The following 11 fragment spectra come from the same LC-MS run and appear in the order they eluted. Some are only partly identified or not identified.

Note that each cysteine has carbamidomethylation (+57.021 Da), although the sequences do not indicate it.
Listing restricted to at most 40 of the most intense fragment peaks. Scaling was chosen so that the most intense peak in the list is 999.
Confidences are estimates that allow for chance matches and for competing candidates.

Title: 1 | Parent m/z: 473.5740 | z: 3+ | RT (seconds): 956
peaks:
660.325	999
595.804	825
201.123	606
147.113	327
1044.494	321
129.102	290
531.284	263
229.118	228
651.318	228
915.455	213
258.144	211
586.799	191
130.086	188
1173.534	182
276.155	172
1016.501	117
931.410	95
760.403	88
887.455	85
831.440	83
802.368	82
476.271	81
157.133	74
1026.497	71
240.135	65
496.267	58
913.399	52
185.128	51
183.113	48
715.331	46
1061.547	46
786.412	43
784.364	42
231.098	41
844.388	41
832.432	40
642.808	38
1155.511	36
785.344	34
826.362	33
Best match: VEEAQRTESIEK, probability 0.99
Protein: High mobility group nucleosome-binding domain-containing protein 3 (Hmgn3, Q9DCB1)
Protein positions: 85-96
Order not fixed by the main ion series: A4-E8, S9-I10
Fragment matches: 129.10 [y1-H2O]; 130.09 [y1-NH3]; 147.11 [y1]; 201.12 [a2]; 229.12 [b2]; 231.10 [internal TE]; 258.14 [y2-H2O]; 276.16 [y2]; 476.27 [y4]; 531.28 [y9++]; 586.80 [y10-H2O++]; 595.80 [y10++]; 651.32 [y11-H2O++]; 660.33 [y11++]

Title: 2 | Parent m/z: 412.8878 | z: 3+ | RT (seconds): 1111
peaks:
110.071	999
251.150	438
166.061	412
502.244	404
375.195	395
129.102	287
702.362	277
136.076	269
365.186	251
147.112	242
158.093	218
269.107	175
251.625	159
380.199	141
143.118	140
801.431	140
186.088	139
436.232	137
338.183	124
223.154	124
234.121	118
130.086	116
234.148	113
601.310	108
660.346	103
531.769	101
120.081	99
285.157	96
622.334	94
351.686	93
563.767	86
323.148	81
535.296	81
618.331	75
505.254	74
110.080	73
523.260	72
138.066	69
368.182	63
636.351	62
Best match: IHNAVTVHMSK, probability 0.99
Protein: Protein PALS1 (Pals1, Q9JLB2)
Protein positions: 165-175
Order not fixed by the main ion series: H8-M9
Fragment matches: 110.07 [immonium H]; 129.10 [y1-H2O]; 130.09 [y1-NH3]; 147.11 [y1]; 158.09 [internal NA-CO]; 186.09 [internal NA]; 223.15 [a2]; 234.15 [y2]; 251.15 [b2]; 251.63 [y4++]; 269.11 [internal HM]; 285.16 [internal NAV]; 323.15 [internal HNA]; 338.18 [internal TVH]; 351.69 [y6++]; 365.19 [b3]; 375.20 [y10+++]; 436.23 [b4]; 502.24 [y4]; 535.30 [b5]; 601.31 [y5]; 618.33 [b6-H2O]; 636.35 [b6]; 702.36 [y6]; 801.43 [y7]

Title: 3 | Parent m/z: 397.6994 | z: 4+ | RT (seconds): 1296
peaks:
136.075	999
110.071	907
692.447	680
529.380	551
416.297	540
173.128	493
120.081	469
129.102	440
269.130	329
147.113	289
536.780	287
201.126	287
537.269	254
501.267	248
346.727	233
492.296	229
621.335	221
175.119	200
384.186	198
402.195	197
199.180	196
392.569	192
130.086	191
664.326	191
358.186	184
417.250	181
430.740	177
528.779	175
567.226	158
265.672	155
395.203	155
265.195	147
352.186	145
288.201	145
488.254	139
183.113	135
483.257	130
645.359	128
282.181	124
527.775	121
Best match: RHQDMFQDLNRK, probability 0.90
Order not fixed by the main ion series: R1-D4, M5-Q7, N10-R11
Fragment matches: 110.07 [immonium H]; 120.08 [immonium F]; 129.10 [y1-H2O]; 130.09 [y1-NH3]; 147.11 [y1]; 265.67 [y4++]; 269.13 [b4++]; 417.25 [y3]; 645.36 [y5]
Likely co-fragmented peptide: KGDTVYILRK [z=3] - 402.20 [b4]; 416.30 [y3]; 529.38 [y4]; 664.33 [b6]

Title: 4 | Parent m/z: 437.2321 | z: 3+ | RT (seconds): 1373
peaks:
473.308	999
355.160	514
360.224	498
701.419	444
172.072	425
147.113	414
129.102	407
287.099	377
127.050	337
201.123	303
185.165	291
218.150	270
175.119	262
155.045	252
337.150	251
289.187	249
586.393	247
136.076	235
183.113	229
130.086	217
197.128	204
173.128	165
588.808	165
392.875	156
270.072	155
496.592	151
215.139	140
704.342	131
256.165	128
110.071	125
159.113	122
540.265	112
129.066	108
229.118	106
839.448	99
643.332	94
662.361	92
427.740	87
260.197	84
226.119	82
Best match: LVEEGNVMYKK, probability 0.60; alternatively something else, probability 0.40
Fragment matches: 129.10 [y1-H2O]; 130.09 [y1-NH3]; 136.08 [immonium Y]; 147.11 [y1]; 185.17 [a2]; 540.27 [y9-H2O++]; 839.45 [y7]

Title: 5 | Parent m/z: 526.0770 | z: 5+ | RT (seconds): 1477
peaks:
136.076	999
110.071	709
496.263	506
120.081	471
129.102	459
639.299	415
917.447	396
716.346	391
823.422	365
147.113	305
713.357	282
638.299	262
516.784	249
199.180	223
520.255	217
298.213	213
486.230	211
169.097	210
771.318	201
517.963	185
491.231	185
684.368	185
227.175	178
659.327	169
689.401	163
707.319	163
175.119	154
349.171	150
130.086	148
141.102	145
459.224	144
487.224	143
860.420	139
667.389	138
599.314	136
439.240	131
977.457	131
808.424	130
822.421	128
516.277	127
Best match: NRLPSVHPHHSM[Oxidation]LYPLSHGFRK, probability 0.60; alternatively something else, probability 0.40
Fragment matches: 110.07 [immonium H]; 120.08 [immonium F]; 129.10 [y1-H2O]; 130.09 [y1-NH3]; 136.08 [immonium Y]; 147.11 [y1]; 667.39 [b6]

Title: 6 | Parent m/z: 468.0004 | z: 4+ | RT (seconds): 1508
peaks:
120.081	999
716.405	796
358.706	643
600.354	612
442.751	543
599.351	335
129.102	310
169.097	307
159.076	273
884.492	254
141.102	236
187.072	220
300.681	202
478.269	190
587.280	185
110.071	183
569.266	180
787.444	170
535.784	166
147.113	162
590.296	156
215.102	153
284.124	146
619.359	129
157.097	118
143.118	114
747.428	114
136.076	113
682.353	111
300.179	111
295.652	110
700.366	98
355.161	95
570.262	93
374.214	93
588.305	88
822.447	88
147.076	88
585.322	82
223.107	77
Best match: QTAASAGLVDAPAPSAASRK, probability 0.90
Protein: Synapsin-2 (Syn2, Q64332)
Protein positions: 94-113
Order not fixed by the main ion series: Q1-G7, S15-R19
Fragment matches: 129.10 [y1-H2O]; 141.10 [internal AP-CO]; 147.11 [y1]; 159.08 [internal AS]; 169.10 [internal AP]; 187.07 [internal DA]; 215.10 [internal VD]; 284.12 [b3-NH3]; 355.16 [b4-NH3]; 358.71 [y7++]; 442.75 [y9++]; 478.27 [y10++]; 535.78 [y11++]; 569.27 [b7-H2O]; 585.32 [y12++]; 587.28 [b7]; 619.36 [y6]; 682.35 [b8-H2O]; 700.37 [b8]; 716.41 [y7]; 787.44 [y8]; 884.49 [y9]

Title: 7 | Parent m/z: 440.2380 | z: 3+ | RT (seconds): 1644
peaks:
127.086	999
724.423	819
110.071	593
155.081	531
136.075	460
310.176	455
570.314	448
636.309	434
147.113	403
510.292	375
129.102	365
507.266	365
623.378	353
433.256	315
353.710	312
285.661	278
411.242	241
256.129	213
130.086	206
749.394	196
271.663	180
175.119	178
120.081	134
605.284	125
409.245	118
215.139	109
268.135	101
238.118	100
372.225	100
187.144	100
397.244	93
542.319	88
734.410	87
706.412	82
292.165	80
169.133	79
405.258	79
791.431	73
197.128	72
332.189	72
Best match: RLYHLEGFQR, probability 0.99
Order not fixed by the main ion series: R1-Y3, G7-Q9
Fragment matches: 110.07 [immonium H]; 120.08 [immonium F]; 127.09 [b2-NH3++]; 136.08 [immonium Y]; 175.12 [y1]; 285.66 [b4++]; 405.26 [a3]; 433.26 [b3]; 507.27 [y4]; 542.32 [a4]; 570.31 [b4]; 636.31 [y5]; 749.39 [y6]
Likely co-fragmented peptide: GPTLTVYK [z=2] - 147.11 [y1]; 155.08 [b2]; 256.13 [b3]; 310.18 [y2]; 409.25 [y3]; 510.29 [y4]; 623.38 [y5]; 724.42 [y6]

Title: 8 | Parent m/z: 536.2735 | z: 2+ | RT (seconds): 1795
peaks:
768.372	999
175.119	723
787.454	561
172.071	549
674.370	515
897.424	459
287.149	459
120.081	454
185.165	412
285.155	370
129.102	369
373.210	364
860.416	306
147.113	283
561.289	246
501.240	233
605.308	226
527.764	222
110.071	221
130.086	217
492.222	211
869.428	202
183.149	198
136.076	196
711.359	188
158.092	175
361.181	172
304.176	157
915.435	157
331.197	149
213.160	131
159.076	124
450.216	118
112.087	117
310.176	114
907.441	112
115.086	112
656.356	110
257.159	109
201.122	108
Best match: FRYLMGER, probability 0.99
Order not fixed by the main ion series: F1-R2
Fragment matches: 112.09 [immonium R-NH3]; 120.08 [immonium F]; 136.08 [immonium Y]; 158.09 [y1-NH3]; 175.12 [y1]; 287.15 [b2-NH3]; 304.18 [b2]; 361.18 [y3]; 450.22 [b3-NH3]; 492.22 [y4]; 527.76 [prec-NH3++]; 605.31 [y5]; 711.36 [b5]; 768.37 [b6]; 869.43 [a7]; 897.42 [b7]; 907.44 [y7-NH3]

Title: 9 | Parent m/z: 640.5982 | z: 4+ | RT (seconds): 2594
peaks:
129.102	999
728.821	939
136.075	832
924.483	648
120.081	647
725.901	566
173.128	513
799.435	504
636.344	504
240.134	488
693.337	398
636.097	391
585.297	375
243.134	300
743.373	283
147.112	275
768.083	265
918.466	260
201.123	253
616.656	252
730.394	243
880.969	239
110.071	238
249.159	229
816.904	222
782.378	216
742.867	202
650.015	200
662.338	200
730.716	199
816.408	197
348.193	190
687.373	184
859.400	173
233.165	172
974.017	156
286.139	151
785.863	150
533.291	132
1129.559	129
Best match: EKLELVSYFGKRPPGVLHCTTK, probability 0.90
Protein: 2',3'-cyclic-nucleotide 3'-phosphodiesterase (Cnp, P16330)
Protein positions: 233-254
Order not fixed by the main ion series: E1-K2, F9-R12, P13-T21
Fragment matches: 110.07 [immonium H]; 120.08 [immonium F]; 129.10 [y1-H2O]; 136.08 [immonium Y]; 147.11 [y1]; 240.13 [b2-H2O]; 243.13 [internal LE]; 533.29 [y14+++]; 616.66 [y16+++]; 636.10 [prec-H2O++++]; 636.34 [prec-NH3++++]; 687.37 [y18+++]; 725.90 [b12++]; 730.39 [y19+++]; 768.08 [y20+++]; 799.44 [y14++]; 880.97 [y15++]; 924.48 [y16++]; 974.02 [y17++]

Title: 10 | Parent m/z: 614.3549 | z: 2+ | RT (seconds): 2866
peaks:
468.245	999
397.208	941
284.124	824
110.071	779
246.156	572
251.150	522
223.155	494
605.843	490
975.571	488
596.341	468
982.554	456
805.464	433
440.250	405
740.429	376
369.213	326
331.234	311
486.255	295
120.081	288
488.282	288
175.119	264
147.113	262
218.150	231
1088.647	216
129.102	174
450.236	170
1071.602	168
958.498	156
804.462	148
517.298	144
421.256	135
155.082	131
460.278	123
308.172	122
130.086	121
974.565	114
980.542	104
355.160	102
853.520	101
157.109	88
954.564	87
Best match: RLLIEDLEAR, probability 0.99
Protein: NADH dehydrogenase [ubiquinone] 1 alpha subcomplex subunit 13 (Ndufa13, Q9ERS2)
Protein positions: 59-68
Order not fixed by the main ion series: L2-D6
Fragment matches: 157.11 [y1-H2O]; 175.12 [y1]; 246.16 [y2]; 488.28 [y4]; 605.84 [prec-NH3++]; 740.43 [b6]; 853.52 [b7]; 954.56 [a8]; 982.55 [b8]; 1071.60 [y9]
Likely co-fragmented peptide: HLGLPVFNTVK [z=2] - 147.11 [y1]; 251.15 [b2]; 308.17 [b3]; 421.26 [b4]; 804.46 [y7]; 974.57 [y9]

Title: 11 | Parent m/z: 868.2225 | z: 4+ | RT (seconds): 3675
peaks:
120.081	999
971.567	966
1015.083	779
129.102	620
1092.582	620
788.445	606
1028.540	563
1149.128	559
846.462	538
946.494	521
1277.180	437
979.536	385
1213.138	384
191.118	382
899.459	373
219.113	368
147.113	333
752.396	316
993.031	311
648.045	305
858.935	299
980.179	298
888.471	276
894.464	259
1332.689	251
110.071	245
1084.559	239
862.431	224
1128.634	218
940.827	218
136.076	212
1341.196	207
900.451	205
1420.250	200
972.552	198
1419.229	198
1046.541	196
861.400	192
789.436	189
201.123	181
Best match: KIGELEVGQMENISPGQIIDEPIRPVNIPRK, probability 0.60; alternatively something else, probability 0.40
Fragment matches: 129.10 [y1-H2O]; 147.11 [y1]; 648.05 [y17+++]; 971.57 [y17++]; 1015.08 [y18++]

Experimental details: Species in the dataset: Homo sapiens and Mus musculus. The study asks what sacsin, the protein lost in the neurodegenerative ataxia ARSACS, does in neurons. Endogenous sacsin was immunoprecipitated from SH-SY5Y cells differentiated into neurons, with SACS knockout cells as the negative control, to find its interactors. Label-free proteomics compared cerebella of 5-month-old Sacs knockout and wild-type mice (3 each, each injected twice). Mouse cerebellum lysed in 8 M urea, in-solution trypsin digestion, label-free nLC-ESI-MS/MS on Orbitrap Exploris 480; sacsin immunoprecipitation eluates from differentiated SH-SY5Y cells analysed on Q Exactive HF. Sample conditions: strain: C57BL/6; material: cerebellum; genotype: wild type; extract: whole tissue lysate (8 M urea); method: Orbitrap Exploris 480. Enzyme used for proteolysis: trypsin. Method used for fragmentation: HCD.